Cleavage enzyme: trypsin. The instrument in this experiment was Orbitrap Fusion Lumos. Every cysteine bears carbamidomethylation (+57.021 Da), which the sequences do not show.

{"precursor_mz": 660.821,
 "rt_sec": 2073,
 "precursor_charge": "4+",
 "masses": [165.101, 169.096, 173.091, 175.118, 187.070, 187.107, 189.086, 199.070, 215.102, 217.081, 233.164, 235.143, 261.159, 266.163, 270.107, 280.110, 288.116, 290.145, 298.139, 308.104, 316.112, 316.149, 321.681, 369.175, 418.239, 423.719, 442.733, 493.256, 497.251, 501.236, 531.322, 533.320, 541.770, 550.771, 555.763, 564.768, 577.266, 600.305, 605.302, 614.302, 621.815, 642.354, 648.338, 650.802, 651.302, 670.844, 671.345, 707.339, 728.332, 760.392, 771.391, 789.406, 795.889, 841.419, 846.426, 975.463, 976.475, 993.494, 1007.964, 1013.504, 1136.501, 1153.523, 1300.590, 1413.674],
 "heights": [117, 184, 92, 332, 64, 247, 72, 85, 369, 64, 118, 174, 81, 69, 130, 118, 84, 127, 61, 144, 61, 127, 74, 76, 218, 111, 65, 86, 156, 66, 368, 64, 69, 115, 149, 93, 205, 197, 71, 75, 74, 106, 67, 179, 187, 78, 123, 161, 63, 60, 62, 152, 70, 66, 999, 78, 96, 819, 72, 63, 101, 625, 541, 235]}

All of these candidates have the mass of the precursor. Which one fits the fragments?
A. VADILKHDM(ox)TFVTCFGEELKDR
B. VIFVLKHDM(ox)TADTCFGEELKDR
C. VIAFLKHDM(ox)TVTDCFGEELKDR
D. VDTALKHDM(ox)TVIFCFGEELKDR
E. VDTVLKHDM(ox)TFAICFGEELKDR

It is D, VDTALKHDM(ox)TVIFCFGEELKDR. How many b and y ions does each candidate match? 12 for A, 12 for B, 12 for C, 21 for D and 14 for E.

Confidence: high, 99%
Annotated peaks: 173.091 int. TA, 175.118 y1, 187.070 int. GE, 187.107 a2, 189.086 int. DT-CO, 199.070 int. DT-H2O, 215.102 b2, 217.081 int. DT, 233.164 int. IF-CO, 261.159 int. IF, 266.163 y4(2+), 270.107 int. DTA-H2O, 280.110 int. FC-CO, 288.116 int. DTA, 290.145 y2, 298.139 b3-H2O, 308.104 int. FC, 316.112 int. GEE, 316.149 b3, 321.681 y5-H2O(2+), 369.175 b4-H2O, 418.239 y3, 423.719 y7(2+), 497.251 y8(2+), 531.322 y4, 555.763 b10-H2O(2+), 564.768 b10(2+), 577.266 y9(2+), 605.302 b11-H2O(2+), 614.302 b11(2+), 642.354 y5-H2O, 650.802 y10(2+), 651.302 y10(2+)+i, 670.844 b12(2+), 671.345 b12(2+)+i, 707.339 y11(2+), 771.391 y6-H2O, 789.406 y6, 846.426 y7, 976.475 y8-NH3, 993.494 y8, 1136.501 y9-NH3, 1153.523 y9, 1300.590 y10, 1413.674 y11